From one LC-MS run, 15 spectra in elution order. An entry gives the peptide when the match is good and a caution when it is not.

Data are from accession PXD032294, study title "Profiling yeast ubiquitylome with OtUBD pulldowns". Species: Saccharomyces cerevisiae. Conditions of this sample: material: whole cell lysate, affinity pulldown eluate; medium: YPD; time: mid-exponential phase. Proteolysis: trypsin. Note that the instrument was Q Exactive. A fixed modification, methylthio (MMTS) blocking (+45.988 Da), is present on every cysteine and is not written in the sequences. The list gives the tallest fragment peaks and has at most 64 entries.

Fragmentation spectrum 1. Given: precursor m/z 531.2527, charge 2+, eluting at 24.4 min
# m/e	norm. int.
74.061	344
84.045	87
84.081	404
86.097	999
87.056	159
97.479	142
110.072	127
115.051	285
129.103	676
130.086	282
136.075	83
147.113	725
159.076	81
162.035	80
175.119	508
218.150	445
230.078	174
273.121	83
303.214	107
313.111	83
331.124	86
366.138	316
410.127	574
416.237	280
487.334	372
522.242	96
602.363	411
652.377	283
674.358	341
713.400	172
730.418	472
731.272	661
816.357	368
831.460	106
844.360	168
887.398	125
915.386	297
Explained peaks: 86.097 Imm-L/I; 147.113 y1; 129.103 y1-18; 731.272 b7; 410.127 b4; 218.150 y2; 84.081 Imm-K-17; 816.357 a8; 74.061 a1; 366.138 b7(2+); 915.386 b9; 652.377 y6; 130.086 y1-17; 844.360 b8; 87.056 Imm-N; 110.072 Imm-H; 887.398 a9; 522.242 p-18(2+); 273.121 b3; 159.076 b2
Putative peptide: TGNDPSHIAK plus a sodium ion in place of a proton (+21.982 Da), site not determined
Match confidence: 90%

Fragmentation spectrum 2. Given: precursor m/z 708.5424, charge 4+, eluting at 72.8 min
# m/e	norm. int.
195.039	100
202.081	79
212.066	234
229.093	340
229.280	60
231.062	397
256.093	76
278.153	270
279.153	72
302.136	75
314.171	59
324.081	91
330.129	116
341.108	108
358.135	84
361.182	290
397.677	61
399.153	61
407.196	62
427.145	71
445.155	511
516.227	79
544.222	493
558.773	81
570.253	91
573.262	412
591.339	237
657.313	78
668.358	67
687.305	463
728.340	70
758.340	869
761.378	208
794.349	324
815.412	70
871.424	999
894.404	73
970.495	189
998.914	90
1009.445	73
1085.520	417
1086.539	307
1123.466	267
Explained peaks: 229.093 b2; 794.349 y6; 278.153 y2; 1123.466 y9; 212.066 b2-17; 330.129 DDV internal; 341.108 b3-17; 570.253 y4; 998.914 y16(2+); 358.135 b3; 302.136 DVS internal; 407.196 y3; 397.677 y6(2+)
Putative peptide: NNEGSSNMNM(+15.99)NRNDLDDVSHYEMK isolated at M+1
Match confidence: 55%
Next best: NNEGSSNM(+15.99)NMNRNDLDDVSHYEMK isolated at M+1 - 30%; none of these - 15%
The peaks do not settle the modification site.

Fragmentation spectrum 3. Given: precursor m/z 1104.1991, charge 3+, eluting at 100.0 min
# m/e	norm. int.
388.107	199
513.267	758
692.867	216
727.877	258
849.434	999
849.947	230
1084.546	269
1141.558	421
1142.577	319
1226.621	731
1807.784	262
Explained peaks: 849.434 y18(2+); 513.267 y10(2+); 1226.621 y25(2+); 1141.558 y23(2+); 1084.546 y22(2+); 727.877 y15(2+)
Putative peptide: GLAGGEDEEGLNNDQIGSVATSGIPARPAGGM(+15.99)PR isolated at M+1
Match confidence: 60%
Next best: none of these - 40%

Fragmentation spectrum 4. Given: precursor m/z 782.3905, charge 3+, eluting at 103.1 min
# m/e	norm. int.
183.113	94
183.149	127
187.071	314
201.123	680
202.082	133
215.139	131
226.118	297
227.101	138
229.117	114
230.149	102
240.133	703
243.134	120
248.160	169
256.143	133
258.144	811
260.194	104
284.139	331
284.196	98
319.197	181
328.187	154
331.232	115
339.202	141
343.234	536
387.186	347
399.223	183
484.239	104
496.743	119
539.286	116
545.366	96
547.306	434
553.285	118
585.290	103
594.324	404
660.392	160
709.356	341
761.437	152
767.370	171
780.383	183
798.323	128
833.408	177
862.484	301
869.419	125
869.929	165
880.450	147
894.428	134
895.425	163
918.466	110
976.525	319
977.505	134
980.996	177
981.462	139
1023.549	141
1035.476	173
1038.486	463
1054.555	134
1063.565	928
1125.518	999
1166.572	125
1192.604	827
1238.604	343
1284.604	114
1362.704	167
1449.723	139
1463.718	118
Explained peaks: 1125.518 y11; 258.144 LSG internal; 240.133 LSG-18 internal; 1038.486 y10; 594.324 y5; 387.186 EEK internal; 1238.604 y12; 709.356 y6; 780.383 y7; 767.370 PEEKPW internal; 1362.704 b12; 895.425 y8 M+1; 880.450 b7; 339.202 PQL internal; 1449.723 b13; 981.462 y9; 894.428 y8; 977.505 b8; 183.149 a2; 1463.718 y14; 553.285 b9(2+); 484.239 PEEK internal
Putative peptide: LPEEKPWPQLSGSNADAQTFK isolated at M+2
Match confidence: 95%

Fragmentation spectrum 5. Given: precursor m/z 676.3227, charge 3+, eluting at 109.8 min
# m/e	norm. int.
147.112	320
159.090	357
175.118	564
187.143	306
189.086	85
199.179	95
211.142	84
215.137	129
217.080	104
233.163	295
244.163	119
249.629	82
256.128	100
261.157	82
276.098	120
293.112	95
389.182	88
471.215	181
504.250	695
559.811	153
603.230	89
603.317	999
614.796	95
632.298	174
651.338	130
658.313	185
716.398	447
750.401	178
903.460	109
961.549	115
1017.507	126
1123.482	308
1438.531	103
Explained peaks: 603.317 y5; 504.250 y4; 175.118 y1; 716.398 y6; 159.090 Imm-W; 233.163 a2; 1017.507 y8; 261.157 b2
Putative peptide: LFHYHM(+15.99)YDWLVSQNR isolated at M+2
Match confidence: 95%

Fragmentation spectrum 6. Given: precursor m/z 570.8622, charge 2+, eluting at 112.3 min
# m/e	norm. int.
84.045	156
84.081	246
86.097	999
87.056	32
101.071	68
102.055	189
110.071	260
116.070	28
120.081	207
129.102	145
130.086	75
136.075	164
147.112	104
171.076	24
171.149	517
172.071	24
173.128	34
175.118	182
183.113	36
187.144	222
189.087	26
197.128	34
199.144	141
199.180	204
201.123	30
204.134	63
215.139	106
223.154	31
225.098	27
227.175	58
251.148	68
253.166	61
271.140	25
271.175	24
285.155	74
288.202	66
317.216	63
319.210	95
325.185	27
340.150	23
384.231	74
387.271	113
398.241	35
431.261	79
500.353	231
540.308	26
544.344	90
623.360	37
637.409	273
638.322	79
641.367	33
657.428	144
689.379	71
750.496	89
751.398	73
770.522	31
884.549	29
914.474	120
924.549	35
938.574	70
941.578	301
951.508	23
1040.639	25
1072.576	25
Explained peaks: 86.097 Imm-L/I; 171.149 a2; 941.578 y9; 84.081 Imm-K-17; 129.102 y1-18; 657.428 y6; 199.144 b2; 147.112 y1; 544.344 y5; 431.261 y4; 130.086 y1-17; 285.155 GNI internal; 317.216 y3; 398.241 GNII internal; 924.549 y9-17; 87.056 Imm-N; 884.549 y8; 1040.639 y10; 271.140 VGN internal
Putative peptide: VVGNIILNGIK isolated at M+1
Match confidence: 99%

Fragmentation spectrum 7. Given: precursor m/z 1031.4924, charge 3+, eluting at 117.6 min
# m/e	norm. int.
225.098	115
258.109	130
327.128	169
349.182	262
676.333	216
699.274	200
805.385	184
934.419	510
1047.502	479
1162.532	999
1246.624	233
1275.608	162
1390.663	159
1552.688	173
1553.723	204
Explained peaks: 1162.532 y10; 934.419 y8; 1047.502 y9; 349.182 y3; 676.333 y6; 699.274 b6-17; 805.385 y7; 327.128 NPD internal; 1275.608 y11; 258.109 EQ internal; 225.098 b2-18
Putative peptide: QNPDNFPVKEQEIYNIDLEENNVSSR isolated at M+1
Match confidence: 85%
Next best: none of these - 15%

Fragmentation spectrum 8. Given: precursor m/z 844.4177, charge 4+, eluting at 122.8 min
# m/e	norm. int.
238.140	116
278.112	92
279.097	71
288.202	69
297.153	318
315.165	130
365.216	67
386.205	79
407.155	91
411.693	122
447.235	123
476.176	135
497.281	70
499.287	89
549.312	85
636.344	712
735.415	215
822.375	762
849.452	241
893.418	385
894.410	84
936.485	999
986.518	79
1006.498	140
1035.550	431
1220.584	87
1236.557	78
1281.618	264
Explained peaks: 822.375 y6; 893.418 y7; 297.153 b3-18; 1006.498 y8; 315.165 b3; 447.235 y3; 411.693 y6(2+); 499.287 b5; 1220.584 y10; 386.205 NSIA internal
Putative peptide: INSIAIQEN(+0.98)GTIEGGKLDNGEDVLAPYDHYK
Match confidence: 20%
Next best: INSIAIQENGTIEGGKLDNGEDVLAPYDHYK isolated at M+1 - 20%; INSIAIQENGTIEGGKLDN(+0.98)GEDVLAPYDHYK - 20%; none of these - 40%
A deamidated peptide is hard to tell from a heavier isotope of the unmodified one.

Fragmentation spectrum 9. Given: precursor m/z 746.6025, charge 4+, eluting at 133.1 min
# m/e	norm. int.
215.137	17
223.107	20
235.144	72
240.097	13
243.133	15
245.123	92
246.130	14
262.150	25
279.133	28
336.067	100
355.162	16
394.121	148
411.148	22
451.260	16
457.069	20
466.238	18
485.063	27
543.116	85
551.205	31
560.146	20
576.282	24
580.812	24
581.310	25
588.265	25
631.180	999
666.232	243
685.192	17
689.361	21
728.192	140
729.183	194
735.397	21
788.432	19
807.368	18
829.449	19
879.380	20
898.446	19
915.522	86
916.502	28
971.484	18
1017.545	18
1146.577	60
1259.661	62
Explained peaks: 235.144 a2; 1259.661 y10; 1146.577 y9; 916.502 y7; 576.282 y4; 689.361 y5; 879.380 b8; 1017.545 y8
Putative peptide: VYDDTIGDVDTQEDGVIETNIIEHYK isolated at M+2
Match confidence: 85%
Next best: none of these - 15%

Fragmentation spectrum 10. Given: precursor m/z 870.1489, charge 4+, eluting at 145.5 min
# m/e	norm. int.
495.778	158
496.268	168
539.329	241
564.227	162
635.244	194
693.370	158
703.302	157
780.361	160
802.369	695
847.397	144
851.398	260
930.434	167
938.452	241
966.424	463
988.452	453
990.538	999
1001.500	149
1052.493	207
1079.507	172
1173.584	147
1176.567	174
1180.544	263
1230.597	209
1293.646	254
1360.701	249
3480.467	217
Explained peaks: 990.538 y8; 802.369 b7; 988.452 b8; 1360.701 y11; 1230.597 b10; 693.370 y5; 495.778 y8(2+); 703.302 b6
Putative peptide: TTAYHEVWLEGPEEQDDDPSWPSIFENRK isolated at M+2
Match confidence: 90%

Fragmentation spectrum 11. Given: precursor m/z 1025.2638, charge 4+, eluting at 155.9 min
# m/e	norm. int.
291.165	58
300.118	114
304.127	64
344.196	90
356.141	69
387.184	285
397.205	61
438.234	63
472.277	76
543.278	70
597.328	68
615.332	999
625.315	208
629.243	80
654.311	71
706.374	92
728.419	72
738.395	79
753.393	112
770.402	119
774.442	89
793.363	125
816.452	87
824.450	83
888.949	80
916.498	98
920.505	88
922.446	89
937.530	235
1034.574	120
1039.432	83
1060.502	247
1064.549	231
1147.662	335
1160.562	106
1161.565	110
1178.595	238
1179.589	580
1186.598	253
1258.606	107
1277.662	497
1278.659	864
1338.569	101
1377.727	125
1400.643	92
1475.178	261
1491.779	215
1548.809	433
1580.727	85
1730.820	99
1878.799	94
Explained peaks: 1147.662 b11; 1186.598 y11; 1060.502 y19(2+); 937.530 b9; 625.315 b6; 1034.574 b10; 300.118 PSD internal; 1160.562 y21(2+); 1730.820 y16; 706.374 y7; 922.446 y17(2+); 920.505 y9; 738.395 b7; 397.205 PLAD internal
Putative peptide: LPLADDIKAPIPSDAEETVFELEDSNVEHTLNSGTTVK isolated at M+3
Match confidence: 90%

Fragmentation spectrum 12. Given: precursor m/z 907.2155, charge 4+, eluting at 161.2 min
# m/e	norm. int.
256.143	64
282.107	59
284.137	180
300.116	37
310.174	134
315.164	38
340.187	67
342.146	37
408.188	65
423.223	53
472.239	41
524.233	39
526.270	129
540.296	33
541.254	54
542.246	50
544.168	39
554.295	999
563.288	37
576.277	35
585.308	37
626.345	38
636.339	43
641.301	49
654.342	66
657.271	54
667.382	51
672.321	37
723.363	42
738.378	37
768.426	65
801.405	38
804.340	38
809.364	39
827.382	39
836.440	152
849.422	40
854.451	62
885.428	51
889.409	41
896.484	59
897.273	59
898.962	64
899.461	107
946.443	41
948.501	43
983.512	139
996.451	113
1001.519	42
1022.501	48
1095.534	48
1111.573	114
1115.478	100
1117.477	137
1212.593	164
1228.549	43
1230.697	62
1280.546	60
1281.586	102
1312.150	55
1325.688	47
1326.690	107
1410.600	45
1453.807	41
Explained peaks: 554.295 y4; 1212.593 y10; 836.440 b8-18; 983.512 b9-18; 310.174 y2; 1111.573 y9; 899.461 y15(2+) M+1; 1326.690 y11 M+1; 340.187 PEL internal; 654.342 b6; 768.426 y6; 408.188 PFY internal; 898.962 y15(2+); 854.451 b8; 896.484 y7; 282.107 PDS-18 internal; 1312.150 y23(2+); 541.254 b5; 657.271 PDSLED internal; 667.382 y5; 1325.688 y11; 636.339 b6-18; 948.501 y16(2+); 1001.519 b9; 472.239 DIDK internal; 1453.807 y12; 524.233 b5-17; 315.164 b3; 626.345 a6; 300.116 PDS internal; 738.378 b7-17; 540.296 PELTV internal
Putative peptide: LSNPELTVFPDSLEDAVDIDKITSQQTIPFYK isolated at M+2
Match confidence: 90%

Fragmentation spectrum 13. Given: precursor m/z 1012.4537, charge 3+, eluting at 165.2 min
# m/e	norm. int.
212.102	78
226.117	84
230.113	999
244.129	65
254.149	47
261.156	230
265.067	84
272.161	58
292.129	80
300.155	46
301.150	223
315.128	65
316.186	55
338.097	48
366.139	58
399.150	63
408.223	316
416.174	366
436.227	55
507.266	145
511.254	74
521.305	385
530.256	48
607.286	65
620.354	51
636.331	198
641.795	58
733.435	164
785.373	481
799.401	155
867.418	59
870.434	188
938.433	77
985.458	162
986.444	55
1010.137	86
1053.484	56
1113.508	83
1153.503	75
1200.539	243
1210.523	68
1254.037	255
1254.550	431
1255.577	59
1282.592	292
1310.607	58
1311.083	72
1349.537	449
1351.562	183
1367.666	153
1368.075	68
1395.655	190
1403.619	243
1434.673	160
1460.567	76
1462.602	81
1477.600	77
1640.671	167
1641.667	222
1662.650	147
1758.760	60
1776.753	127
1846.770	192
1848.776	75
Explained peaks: no ion series assigned
Putative peptide: unidentified

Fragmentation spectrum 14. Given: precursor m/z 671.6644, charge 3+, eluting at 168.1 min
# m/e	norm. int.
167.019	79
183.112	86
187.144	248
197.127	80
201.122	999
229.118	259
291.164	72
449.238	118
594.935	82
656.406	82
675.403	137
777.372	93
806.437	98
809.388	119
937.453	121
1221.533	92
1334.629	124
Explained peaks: 201.122 a2; 229.118 b2; 675.403 y7; 1334.629 y12; 449.238 y5; 806.437 y8; 1221.533 y11; 291.164 y3
Putative peptide: DIAGLAHLCEHMILSAGSK isolated at M+1
Match confidence: 90%

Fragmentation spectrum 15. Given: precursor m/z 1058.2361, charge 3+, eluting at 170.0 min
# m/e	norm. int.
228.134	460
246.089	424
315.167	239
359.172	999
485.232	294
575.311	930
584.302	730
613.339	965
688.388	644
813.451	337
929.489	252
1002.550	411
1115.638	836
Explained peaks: 575.311 y5; 1115.638 y10; 584.302 b5; 688.388 y6; 228.134 b2; 1002.550 y9; 485.232 b4; 315.167 NTV internal
Putative peptide: NIEQVVLTNIGNVNDYGNVINTVISNINK isolated at M+1
Match confidence: 75%
Next best: none of these - 25%